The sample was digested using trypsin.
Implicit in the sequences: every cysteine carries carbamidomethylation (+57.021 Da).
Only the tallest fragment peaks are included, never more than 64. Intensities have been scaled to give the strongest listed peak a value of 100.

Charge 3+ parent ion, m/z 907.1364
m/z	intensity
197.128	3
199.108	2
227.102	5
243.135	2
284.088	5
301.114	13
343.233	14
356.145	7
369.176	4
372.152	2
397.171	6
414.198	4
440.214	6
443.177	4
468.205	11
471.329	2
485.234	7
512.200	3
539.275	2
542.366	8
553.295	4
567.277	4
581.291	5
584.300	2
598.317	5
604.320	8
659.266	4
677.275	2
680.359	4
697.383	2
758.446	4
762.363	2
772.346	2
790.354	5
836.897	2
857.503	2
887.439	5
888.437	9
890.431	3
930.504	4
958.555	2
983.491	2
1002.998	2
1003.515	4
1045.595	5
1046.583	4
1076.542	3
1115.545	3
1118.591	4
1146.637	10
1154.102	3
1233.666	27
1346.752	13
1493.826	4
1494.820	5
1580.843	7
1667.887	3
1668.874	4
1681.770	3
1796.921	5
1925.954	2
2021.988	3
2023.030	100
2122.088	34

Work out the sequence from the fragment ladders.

In neutral form, the 3+ precursor at m/z 907.1364 has a mass of 2718.387 Da.

Starting from water plus a proton (19.018), the y series reads from the C-terminus:
y 343.233: +324.215 = a gap, left open
y 471.329: +128.096 = K
y 542.366: +71.037 = A
y 758.446: +216.080 = a gap consistent with D + T, or E + S
y 857.503: +99.057 = V
y 958.555: +101.052 = T
y 1045.595: +87.040 = S
y 1146.637: +101.042 = T
y 1233.666: +87.029 = S
y 1346.752: +113.086 = L/I
y 1493.826: +147.074 = F
y 1580.843: +87.017 = S
y 1667.887: +87.044 = S
y 1796.921: +129.034 = E
y 1925.954: +129.033 = E
y 2122.088: +196.134 = a gap consistent with P + V
From the last y ion to the intact peptide (MH+): 597.31 = a gap, left open

Beginning at a proton (1.007), read the b ions from the N-terminus:
b 301.114: +300.107 = a gap consistent with H + Y, or N + W
b 414.198: +113.084 = L/I
b 485.234: +71.036 = A
b 598.317: +113.083 = L/I
b 697.383: +99.066 = V

The complement of y 1925.954 lies 97.06 from b 697.383: P

Sequence with mass gaps: [300.107 Da]LALVPEESSFLSTSTV[216.080 Da]AK[324.215 Da]. I and L are not distinguished.

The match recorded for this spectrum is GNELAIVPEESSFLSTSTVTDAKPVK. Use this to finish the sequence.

300.107 Da is GNE, whose residues add up to 300.107.
216.080 Da is TD, whose residues add up to 216.075.
324.215 Da is PVK, whose residues add up to 324.216.
Total: 2718.396 Da calculated, 2718.387 Da from the precursor.

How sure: 0.98
Peak identities: y19 (2023.030); y20 (2122.088); y12 (1233.666); y3 (343.233); b3 (301.114); y13 (1346.752); b5-NH3 (468.205); y11 (1146.637); y5 (542.366); int PEE (356.145); b5 (485.234); y15 (1580.843); b4-NH3 (397.171); b6-NH3 (581.291); y14 isotope (1494.820); int PE (227.102); b3-NH3 (284.088); b6 (598.317); y10 (1045.595); y17 (1796.921); b4 (414.198); y14 (1493.826); b7-NH3 (680.359); int PEES (443.177); y7 (758.446); y16 (1667.887); int VP (197.128); y19-H2O²⁺ (1002.998); b7 (697.383); y8 (857.503); y9 (958.555); int PEESSF (677.275); int PE-CO (199.108); y4 (471.329); int EL (243.135); y18 (1925.954)